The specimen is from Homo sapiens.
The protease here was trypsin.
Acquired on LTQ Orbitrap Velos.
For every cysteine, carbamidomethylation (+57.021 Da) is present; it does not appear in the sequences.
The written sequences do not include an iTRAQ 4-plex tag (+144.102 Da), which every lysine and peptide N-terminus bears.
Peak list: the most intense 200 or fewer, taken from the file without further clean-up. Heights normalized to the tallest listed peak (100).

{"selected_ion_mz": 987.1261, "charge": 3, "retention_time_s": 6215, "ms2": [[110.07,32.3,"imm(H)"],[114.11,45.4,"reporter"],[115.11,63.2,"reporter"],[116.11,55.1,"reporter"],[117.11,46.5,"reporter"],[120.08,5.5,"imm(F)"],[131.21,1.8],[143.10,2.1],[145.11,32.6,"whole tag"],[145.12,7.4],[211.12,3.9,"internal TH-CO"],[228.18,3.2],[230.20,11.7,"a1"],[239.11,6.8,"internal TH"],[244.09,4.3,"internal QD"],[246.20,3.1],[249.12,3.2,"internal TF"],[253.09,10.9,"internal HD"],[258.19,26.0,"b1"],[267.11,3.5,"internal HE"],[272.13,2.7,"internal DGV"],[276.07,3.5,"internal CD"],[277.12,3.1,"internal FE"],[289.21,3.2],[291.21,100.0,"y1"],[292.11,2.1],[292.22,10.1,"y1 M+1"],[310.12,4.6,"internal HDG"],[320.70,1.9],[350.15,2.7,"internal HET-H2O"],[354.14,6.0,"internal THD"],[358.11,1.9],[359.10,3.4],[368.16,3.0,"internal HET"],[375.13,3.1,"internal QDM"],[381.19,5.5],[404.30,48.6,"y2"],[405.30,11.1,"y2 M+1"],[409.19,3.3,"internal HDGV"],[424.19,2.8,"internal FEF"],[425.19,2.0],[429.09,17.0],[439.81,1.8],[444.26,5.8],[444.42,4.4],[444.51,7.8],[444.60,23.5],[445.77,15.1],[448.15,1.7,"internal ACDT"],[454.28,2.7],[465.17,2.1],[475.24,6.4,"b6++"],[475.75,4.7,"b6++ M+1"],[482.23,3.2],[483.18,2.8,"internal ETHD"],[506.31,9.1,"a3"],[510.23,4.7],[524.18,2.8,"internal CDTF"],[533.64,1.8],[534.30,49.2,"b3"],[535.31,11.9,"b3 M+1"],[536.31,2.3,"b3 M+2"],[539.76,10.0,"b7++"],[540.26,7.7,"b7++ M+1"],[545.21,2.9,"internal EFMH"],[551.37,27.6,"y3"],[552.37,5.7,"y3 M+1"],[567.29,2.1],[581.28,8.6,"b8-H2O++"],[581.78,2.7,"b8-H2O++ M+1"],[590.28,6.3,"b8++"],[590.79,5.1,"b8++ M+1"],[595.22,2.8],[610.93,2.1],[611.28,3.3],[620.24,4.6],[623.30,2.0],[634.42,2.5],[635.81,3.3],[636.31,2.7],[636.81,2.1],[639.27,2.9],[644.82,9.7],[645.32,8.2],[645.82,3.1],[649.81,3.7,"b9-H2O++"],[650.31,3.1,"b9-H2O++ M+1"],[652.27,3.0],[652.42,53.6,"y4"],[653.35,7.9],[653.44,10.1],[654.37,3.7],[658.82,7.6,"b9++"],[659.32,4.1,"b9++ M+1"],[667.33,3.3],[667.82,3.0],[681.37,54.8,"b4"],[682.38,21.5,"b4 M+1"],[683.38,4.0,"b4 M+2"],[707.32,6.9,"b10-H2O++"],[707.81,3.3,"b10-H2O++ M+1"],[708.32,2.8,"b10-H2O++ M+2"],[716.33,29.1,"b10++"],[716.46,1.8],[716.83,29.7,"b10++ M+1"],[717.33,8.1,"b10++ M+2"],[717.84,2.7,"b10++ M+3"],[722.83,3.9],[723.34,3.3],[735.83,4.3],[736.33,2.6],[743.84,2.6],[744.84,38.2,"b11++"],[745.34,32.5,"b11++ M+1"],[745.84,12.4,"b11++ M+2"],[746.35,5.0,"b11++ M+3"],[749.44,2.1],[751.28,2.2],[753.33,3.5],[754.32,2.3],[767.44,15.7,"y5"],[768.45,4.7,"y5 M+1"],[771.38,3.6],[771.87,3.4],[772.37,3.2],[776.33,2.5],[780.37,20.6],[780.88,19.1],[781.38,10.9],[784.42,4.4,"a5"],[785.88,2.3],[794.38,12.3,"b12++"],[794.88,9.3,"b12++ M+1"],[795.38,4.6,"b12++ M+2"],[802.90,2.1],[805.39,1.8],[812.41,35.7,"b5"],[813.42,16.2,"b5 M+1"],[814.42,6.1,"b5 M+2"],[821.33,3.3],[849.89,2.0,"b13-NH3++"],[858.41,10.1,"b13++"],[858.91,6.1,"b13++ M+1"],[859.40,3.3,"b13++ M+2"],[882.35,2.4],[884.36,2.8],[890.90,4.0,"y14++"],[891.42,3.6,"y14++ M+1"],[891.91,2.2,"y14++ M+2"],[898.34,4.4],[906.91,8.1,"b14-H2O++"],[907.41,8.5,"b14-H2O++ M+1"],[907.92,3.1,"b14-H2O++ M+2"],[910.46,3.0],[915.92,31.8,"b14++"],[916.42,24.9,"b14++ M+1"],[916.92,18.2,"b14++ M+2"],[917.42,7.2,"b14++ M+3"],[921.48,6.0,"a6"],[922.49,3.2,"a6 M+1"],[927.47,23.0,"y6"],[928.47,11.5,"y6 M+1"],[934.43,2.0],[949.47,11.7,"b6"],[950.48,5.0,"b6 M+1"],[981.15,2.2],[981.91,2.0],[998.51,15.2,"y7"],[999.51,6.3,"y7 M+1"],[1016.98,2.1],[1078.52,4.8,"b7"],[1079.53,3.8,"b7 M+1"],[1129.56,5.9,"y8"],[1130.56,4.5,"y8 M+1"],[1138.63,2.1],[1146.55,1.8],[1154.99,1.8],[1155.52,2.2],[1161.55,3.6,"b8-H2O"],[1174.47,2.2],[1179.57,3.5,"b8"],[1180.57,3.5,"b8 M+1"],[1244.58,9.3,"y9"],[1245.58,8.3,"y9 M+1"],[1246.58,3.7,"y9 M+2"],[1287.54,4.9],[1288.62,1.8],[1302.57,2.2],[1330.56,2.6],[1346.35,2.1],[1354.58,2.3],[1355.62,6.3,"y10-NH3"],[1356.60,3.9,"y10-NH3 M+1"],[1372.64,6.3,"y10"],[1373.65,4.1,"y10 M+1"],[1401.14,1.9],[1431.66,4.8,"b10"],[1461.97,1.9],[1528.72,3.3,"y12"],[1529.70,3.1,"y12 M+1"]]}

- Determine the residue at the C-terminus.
  Lysine, written K.

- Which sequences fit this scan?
  LFEFMHETHDGVQDMACDTFIK - high

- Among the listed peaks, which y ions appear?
  y1, y2, y3, y4, y5, y6, y7, y8, y9, y10, y12 and y14.